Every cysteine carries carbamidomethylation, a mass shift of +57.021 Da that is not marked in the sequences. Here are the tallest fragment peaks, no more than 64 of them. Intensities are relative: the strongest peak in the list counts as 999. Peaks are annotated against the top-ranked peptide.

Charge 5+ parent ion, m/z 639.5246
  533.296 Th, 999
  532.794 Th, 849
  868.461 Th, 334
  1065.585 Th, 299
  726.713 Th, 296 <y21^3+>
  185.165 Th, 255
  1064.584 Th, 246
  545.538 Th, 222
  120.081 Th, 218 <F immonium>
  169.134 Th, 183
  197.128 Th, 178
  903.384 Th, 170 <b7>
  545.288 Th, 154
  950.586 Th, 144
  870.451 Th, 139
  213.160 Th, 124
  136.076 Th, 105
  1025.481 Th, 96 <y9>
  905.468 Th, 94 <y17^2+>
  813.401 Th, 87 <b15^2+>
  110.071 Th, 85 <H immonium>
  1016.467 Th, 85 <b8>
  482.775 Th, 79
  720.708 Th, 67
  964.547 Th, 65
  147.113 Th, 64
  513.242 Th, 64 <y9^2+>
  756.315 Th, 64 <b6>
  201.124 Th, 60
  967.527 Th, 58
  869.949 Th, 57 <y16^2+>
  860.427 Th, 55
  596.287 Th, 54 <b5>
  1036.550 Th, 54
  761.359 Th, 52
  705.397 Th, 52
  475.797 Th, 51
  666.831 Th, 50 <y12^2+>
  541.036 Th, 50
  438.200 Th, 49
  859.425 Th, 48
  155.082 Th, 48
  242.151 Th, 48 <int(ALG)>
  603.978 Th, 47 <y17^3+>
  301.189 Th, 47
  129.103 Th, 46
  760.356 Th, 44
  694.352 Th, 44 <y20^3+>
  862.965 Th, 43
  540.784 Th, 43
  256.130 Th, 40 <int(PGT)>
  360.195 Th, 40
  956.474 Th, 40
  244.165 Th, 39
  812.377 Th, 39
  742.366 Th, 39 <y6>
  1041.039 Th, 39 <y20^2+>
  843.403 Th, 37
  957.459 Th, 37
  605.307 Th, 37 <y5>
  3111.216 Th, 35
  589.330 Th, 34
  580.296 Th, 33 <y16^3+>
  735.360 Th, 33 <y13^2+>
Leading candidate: MDHLVCFLPGTLALGVHHGLPADHMDLAR - 90%
Modified residues: only the fixed ones | Chemical formula: C141H221N41O38S3 | Monoisotopic mass: 3192.5783 Da | Intensity explained: 24% | Bond coverage: 13 of 28 | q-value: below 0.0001 | From protein: Endoplasmic reticulum mannosyl-oligosaccharide 1,2-alpha-mannosidase (Man1b1, A2AJ15) | Location: 481-509 | Species: Mus musculus | Neutral mass: 3192.587 Da
Further peaks fit a co-eluting peptide: VLPVYMNSLLK, charge 2, m/z 638.87; its peaks: 147.113 y1 | 213.160 b2 | 705.397 y6 | 868.461 y7 | 967.527 y8 | 1064.584 y9

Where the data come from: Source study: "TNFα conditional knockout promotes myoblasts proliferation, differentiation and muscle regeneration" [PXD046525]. Sample: Mus musculus. The sample: material: primary myoblasts; genotype: floxed control (Tnf flox); time: 2 days differentiation; extract: cytoplasmic protein fraction. Protease for the digest: trypsin. MS/MS on Orbitrap Exploris 480, fragmentation by HCD.